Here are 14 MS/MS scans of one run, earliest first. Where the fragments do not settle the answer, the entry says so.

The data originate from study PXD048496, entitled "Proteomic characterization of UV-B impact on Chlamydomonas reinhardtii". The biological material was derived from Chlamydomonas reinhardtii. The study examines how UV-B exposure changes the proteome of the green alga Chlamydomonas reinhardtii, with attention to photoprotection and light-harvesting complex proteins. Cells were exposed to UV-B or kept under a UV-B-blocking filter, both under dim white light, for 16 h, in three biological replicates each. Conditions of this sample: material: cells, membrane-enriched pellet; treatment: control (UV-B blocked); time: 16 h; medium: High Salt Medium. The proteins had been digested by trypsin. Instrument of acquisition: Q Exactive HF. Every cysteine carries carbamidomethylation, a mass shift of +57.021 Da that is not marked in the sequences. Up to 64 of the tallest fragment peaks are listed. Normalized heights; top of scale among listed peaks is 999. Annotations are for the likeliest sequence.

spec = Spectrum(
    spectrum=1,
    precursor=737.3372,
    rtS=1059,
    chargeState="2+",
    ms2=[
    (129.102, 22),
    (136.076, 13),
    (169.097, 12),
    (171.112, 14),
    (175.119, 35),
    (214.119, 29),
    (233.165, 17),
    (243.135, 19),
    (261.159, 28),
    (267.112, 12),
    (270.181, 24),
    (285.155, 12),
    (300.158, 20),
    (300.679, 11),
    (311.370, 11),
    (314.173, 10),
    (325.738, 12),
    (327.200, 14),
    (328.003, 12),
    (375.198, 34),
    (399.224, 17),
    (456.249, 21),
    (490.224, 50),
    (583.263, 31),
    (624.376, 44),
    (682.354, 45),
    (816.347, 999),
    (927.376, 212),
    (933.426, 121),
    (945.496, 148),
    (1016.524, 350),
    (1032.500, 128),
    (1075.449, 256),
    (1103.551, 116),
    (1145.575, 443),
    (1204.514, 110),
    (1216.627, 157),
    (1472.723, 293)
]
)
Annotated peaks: y1 +R 175.12 | y3 +EA 375.20 | y4 +D 490.22 | y7 +PND 816.35 | y9 +MQ 1075.45 | b3 +VGL 270.18 | b4 +E 399.22 | y8-NH3 927.38 | a2 129.10 | internal GL 171.11 | internal LE 243.14 | internal GLE 300.16
Matches:
1. VGLEMQPNDDEAR 0.99
Modified residues: none

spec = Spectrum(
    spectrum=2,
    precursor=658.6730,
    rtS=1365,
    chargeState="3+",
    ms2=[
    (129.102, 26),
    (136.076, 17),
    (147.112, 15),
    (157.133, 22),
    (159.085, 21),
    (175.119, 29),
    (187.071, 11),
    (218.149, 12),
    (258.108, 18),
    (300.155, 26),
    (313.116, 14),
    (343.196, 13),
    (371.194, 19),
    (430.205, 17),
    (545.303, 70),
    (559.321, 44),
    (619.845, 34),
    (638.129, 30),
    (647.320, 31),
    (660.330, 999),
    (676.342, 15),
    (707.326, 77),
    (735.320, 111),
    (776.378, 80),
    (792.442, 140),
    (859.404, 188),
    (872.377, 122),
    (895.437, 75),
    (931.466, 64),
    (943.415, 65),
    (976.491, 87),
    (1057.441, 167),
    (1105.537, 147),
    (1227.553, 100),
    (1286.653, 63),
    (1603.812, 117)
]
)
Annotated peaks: y1 +K 147.11 | y2 +A 218.15 | y7 776.38 | y9 +SL 976.49 | y10 +E 1105.54 | y15 1603.81 | y17²⁺ +GE 895.44 | b4 371.19 | y1-H2O 129.10 | y12-H2O 1286.65 | a2 157.13 | a4 343.20 | internal AGE 258.11 | internal GEL 300.16
Matches:
1. LAGELADAKESLTEEQAAK 0.90
Modified residues: none

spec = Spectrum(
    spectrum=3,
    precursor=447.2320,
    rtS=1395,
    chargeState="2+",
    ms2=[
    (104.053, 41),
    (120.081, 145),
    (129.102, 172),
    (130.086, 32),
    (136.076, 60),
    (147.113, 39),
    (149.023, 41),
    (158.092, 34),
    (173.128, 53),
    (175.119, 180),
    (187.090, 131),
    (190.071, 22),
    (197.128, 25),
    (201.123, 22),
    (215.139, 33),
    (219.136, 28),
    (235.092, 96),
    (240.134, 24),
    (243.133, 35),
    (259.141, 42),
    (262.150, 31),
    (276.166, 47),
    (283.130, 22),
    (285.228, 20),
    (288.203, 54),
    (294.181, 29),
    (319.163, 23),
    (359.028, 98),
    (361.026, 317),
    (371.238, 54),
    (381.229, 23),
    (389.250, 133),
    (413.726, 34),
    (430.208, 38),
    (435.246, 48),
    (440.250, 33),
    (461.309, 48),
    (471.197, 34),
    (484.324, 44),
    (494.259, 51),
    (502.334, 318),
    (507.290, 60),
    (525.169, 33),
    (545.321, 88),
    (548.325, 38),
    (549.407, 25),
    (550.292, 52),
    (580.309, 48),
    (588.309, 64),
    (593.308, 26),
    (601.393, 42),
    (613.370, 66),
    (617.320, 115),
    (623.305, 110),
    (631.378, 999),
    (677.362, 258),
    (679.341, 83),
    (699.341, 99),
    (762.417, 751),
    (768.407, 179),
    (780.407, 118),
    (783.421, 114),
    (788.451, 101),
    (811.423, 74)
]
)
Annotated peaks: y1 +R 175.12 | y2 +T 276.17 | y3 +I 389.25 | y4 +I 502.33 | y5 +E 631.38 | y6 +M 762.42 | y1-NH3 158.09 | y2-NH3 259.14 | y3-H2O 371.24 | y4-H2O 484.32 | y5-H2O 613.37 | a2 235.09 | internal IT-H2O 197.13 | internal IT 215.14 | internal EI 243.13 | imm M 104.05
Matches:
1. MMEIITR 0.99
Modified residues: none

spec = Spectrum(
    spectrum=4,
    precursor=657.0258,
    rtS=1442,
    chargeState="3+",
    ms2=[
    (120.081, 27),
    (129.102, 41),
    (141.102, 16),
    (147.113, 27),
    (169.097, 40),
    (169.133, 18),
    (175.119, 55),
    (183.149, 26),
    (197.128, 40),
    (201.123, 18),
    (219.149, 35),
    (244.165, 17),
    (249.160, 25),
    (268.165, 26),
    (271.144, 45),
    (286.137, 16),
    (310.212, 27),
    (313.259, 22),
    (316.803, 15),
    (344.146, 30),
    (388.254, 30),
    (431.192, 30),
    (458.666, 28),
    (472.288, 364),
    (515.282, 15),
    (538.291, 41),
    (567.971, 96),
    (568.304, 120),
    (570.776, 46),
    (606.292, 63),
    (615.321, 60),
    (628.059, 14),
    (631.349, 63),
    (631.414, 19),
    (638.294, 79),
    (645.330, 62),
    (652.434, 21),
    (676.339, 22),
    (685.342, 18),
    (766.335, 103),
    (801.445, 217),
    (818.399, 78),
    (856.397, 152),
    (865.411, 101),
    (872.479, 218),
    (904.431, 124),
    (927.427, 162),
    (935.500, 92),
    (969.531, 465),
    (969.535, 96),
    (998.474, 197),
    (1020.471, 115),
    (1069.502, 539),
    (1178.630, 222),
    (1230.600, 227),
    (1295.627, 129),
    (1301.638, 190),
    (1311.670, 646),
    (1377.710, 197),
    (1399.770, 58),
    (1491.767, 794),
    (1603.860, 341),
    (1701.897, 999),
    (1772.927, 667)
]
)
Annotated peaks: y1 +R 175.12 | y4 +PLS 472.29 | y11 1178.63 | y13 +AQ 1377.71 | y14 +N 1491.77 | y16 +PI 1701.90 | y16³⁺ 567.97 | y17 +A 1772.93 | y18²⁺ +P 935.50 | b2 +VP 197.13 | b3 +A 268.17 | y12-NH3²⁺ 645.33 | a2 169.13 | y16³⁺ 13C 568.30
Matches:
1. VPAPINAQPSGPPRDPLSR 0.90
Modified residues: none
Likely co-fragmented peptide: IDDPAGLQDGLAK/2 at m/z 656.84, with y1 147.11 | b3 344.15 | y4 388.25 | y8 801.45 | y9 872.48 | y10 969.54

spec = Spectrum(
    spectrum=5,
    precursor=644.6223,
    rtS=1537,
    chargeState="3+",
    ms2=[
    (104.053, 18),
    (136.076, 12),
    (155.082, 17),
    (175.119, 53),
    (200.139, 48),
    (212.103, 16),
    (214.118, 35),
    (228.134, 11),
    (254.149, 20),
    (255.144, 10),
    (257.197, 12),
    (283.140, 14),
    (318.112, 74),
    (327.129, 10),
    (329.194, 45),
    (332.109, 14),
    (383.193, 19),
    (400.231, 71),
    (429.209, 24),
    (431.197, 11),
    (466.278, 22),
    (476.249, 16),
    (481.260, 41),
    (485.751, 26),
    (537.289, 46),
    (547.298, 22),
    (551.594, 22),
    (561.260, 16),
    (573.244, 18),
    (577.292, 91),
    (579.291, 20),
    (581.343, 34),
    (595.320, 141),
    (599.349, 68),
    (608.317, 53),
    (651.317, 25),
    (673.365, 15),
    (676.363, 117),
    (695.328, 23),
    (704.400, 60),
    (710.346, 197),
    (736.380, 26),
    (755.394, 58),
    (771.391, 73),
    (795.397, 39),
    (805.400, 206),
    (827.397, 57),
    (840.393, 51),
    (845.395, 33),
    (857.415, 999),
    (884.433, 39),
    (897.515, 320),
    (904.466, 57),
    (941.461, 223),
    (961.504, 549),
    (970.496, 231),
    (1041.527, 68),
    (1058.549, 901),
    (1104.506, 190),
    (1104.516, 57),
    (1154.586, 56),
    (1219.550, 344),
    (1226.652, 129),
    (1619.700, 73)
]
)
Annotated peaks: y1 +R 175.12 | y3 +PG 329.19 | y4 +A 400.23 | y5 +H 537.29 | y6 +A 608.32 | y7 +F 755.39 | y8 +E 884.43 | y9 +G 941.46 | y10 +Y 1104.52 | y11 +D 1219.55 | y13²⁺ +AV 695.33 | b3 +TDD 332.11 | imm Y 136.08
Matches:
1. TDDPNAVDYGEFAHAPGR 0.99
Modified residues: none
Likely co-fragmented peptide: NLPGVEVTSVDR/2 at m/z 643.34, with b2 228.13 | y4 476.25 | y5 577.29 | y6 676.36 | y7 805.40 | y10 1058.55

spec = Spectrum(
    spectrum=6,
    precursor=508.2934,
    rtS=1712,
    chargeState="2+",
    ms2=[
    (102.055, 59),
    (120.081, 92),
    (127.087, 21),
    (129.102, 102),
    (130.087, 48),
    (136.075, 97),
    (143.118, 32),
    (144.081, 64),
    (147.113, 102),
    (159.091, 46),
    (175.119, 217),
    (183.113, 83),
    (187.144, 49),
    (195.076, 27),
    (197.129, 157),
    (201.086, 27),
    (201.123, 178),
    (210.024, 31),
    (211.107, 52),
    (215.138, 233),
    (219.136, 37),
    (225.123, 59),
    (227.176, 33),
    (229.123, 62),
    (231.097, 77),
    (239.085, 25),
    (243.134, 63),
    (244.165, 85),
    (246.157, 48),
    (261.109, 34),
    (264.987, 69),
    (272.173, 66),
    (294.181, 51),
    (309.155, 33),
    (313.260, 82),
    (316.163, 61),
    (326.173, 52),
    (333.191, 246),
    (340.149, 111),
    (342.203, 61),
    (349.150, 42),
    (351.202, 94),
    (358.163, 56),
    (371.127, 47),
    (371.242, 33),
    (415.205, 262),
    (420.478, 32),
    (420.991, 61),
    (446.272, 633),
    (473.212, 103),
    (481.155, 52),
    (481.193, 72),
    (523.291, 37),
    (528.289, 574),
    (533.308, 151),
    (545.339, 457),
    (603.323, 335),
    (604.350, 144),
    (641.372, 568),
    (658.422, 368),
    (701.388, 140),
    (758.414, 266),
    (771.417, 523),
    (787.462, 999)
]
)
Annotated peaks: y1 +R 175.12 | y3 +AS 333.19 | y4 +L 446.27 | y5 +V 545.34 | y6 +L 658.42 | y7 +E 787.46 | b2 +EV 229.12 | b3 +E 358.16 | y3-NH3 316.16 | b2-H2O 211.11 | b3-H2O 340.15 | a1 102.06 | a2 201.12 | internal VEL 342.20
Matches:
1. EVELVLASR 0.99
Modified residues: none

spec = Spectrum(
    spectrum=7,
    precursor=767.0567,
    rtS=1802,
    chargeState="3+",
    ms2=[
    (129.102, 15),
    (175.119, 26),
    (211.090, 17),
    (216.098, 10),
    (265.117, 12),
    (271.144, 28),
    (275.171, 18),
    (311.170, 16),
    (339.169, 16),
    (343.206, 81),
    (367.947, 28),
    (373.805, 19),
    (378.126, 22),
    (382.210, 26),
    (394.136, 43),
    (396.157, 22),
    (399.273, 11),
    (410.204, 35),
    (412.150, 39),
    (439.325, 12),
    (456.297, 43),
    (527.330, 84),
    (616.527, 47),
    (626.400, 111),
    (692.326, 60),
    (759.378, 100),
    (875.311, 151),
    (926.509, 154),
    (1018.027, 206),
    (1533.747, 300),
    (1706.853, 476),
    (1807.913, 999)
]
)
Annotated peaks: y1 +R 175.12 | y17 1706.85 | y18 +T 1807.91 | y20²⁺ +NI 1018.03 | b2 +YT 265.12 | internal TN 216.10
Matches:
1. YTNITSTSTASELEVGGSGLRR 0.60

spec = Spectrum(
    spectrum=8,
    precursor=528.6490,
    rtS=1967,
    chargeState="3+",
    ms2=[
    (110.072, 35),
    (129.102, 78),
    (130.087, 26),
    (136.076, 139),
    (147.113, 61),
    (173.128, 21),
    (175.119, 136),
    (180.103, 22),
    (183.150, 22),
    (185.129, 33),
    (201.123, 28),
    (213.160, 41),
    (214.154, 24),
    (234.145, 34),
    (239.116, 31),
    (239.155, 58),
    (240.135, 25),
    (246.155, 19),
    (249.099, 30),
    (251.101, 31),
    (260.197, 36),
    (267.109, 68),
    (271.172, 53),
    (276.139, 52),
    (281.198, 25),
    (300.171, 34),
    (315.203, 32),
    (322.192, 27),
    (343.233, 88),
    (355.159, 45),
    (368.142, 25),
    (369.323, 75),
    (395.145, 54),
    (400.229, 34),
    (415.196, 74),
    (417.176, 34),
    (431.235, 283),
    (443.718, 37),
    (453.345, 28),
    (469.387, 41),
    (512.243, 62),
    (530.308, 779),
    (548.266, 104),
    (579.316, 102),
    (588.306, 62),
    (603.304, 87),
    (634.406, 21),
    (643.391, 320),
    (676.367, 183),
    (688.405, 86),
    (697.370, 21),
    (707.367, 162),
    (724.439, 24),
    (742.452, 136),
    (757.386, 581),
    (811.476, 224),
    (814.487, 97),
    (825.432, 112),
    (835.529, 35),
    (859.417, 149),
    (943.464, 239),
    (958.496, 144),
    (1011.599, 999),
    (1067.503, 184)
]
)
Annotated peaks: y1 +R 175.12 | y2 +A 246.16 | y4 +NA 431.24 | y5 +V 530.31 | y6 +L 643.39 | y6²⁺ 322.19 | y7 +V 742.45 | y10 +PTA 1011.60 | b2 +LA 185.13 | y3-NH3 300.17
Matches:
1. LALM(+15.99)KPTAVLVNAAR 0.99
Modified residues: oxidation on M4

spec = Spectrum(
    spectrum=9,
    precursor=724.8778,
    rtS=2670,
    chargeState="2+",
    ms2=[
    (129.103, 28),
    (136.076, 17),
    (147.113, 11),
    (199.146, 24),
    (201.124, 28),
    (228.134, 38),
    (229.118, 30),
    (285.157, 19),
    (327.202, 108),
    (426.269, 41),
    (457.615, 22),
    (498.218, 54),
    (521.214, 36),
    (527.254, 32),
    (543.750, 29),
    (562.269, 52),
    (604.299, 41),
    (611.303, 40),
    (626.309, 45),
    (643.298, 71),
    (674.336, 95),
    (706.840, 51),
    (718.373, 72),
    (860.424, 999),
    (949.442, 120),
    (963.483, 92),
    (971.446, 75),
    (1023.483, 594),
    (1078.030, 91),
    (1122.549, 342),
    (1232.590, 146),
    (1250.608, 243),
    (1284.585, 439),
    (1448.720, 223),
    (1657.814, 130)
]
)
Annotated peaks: y7 860.42 | y8 +Y 1023.48 | y9 +V 1122.55 | y10 +Q 1250.61 | b2 +VV 199.15 | b3 +Q 327.20 | b4 +V 426.27 | y10-H2O 1232.59 | internal VT 201.12 | internal VQ 228.13 | imm Y 136.08
Matches:
1. VVQVYPVTWSDR 0.90
Modified residues: none

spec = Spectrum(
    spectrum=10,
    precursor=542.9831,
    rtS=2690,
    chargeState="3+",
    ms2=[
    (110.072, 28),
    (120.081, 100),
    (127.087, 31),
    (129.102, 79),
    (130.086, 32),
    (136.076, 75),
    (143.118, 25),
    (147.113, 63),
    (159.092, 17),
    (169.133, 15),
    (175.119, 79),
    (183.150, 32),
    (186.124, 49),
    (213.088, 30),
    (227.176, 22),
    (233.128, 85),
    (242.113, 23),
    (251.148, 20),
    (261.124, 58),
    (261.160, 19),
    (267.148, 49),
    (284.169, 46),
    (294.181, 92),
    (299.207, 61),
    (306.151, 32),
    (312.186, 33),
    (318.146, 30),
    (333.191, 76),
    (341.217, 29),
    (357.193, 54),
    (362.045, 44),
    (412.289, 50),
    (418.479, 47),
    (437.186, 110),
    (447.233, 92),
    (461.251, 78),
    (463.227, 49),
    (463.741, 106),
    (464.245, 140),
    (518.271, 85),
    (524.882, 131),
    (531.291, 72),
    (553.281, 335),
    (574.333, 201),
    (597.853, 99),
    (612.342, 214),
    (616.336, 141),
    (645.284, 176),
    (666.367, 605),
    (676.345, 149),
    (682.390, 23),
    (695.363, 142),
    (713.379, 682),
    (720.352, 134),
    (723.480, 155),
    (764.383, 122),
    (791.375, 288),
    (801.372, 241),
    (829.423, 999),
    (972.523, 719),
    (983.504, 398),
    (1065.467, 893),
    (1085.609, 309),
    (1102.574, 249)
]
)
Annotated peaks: y1 +K 147.11 | y2 +H 284.17 | y3 +Y 447.23 | y4 +A 518.27 | y6 +AM 720.35 | y7 +A 791.38 | y10 +PTI 1102.57 | b2 +LL 227.18 | b4 +GK 412.29 | b7 +IPT 723.48 | y1-H2O 129.10 | y1-NH3 130.09 | y2-NH3 267.15 | imm H 110.07 | imm Y 136.08
Matches:
1. LLGKIPTIAAMAYHK 0.90
Modified residues: none
Likely co-fragmented peptide: VGPYICVFK/2 at m/z 541.79, with y2 294.18 | y4 553.28 | y5 666.37 | y6 829.42 | y8 983.50

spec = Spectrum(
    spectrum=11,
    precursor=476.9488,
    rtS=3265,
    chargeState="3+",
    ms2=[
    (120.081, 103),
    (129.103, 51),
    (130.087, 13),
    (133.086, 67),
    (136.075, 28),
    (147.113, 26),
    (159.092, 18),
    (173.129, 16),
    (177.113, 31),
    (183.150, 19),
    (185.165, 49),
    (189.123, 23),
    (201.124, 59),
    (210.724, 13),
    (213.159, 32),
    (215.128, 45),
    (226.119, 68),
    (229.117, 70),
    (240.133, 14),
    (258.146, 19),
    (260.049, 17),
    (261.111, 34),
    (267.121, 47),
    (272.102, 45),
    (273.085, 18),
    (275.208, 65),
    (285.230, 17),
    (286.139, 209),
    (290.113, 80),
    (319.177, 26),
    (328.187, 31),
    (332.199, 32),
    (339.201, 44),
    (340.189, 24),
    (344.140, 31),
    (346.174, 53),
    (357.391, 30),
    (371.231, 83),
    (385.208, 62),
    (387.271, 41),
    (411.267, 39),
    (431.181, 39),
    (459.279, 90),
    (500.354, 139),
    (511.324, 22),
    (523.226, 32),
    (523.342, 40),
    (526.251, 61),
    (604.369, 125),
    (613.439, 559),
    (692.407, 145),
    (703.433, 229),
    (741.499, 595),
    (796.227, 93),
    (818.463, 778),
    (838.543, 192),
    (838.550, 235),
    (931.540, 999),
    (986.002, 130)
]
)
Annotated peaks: y1 +K 147.11 | y2 +K 275.21 | y5 +ESL 604.37 | y6 +V 703.43 | y7 +D 818.46 | y8 +L 931.54 | b3 +LGD 286.14 | y1-H2O 129.10 | y1-NH3 130.09 | a3 258.15 | internal DLV 328.19 | internal GDLV 385.21
Matches:
1. LGDLVLDVESLKK 0.98
Modified residues: none

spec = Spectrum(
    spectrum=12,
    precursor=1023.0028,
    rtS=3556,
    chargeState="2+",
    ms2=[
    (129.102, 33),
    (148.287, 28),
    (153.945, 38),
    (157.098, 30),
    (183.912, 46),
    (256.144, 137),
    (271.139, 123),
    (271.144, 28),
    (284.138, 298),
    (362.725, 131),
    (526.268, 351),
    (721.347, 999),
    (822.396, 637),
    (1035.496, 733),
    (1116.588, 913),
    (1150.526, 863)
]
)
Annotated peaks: y6 721.35 | y7 +T 822.40 | y10 +GGV 1035.50 | y11 +D 1150.53 | b2 +GV 157.10 | b3 +N 271.14 | a2 129.10 | internal PW-CO 256.14 | internal PW 284.14
Matches:
1. GVNPWIEVDGGVTPENAYK 0.90
Modified residues: none

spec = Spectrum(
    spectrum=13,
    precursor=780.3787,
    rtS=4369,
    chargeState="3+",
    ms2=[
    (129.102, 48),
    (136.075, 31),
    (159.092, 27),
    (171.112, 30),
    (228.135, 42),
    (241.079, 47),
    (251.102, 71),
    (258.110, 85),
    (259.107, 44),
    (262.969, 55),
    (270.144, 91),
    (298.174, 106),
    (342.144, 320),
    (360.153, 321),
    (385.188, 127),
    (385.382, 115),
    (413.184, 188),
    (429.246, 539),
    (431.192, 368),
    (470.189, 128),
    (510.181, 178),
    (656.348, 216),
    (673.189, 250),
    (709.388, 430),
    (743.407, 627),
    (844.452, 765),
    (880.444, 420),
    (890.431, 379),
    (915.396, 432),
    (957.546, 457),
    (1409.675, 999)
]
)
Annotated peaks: y4 429.25 | y7 +GEK 743.41 | y8 +T 844.45 | y9 +I 957.55 | b2 +(-17.03)-QF 259.11 | b3 +T 360.15 | b4 +A 431.19 | y1-H2O 129.10 | b3-H2O 342.14 | b4-H2O 413.18 | internal QE 258.11 | imm Y 136.08
Matches:
1. (-17.03)-QFTALQEETGMYITGEKPANK 0.90
Modified residues: cyclisation to pyroglutamate on the N-terminus

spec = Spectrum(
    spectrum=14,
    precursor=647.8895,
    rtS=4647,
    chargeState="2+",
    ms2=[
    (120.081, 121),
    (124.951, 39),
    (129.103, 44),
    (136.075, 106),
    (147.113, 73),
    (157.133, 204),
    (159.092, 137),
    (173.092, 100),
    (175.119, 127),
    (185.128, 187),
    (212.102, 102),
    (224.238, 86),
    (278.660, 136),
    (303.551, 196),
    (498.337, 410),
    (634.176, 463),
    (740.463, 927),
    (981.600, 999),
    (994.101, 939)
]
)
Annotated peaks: y1 +R 175.12 | y4 +PLL 498.34 | y6 +LE 740.46 | y9 +AGI 981.60 | b2 +AL 185.13 | a2 157.13
Matches:
1. ALEAGILEPLLR 0.90
Modified residues: none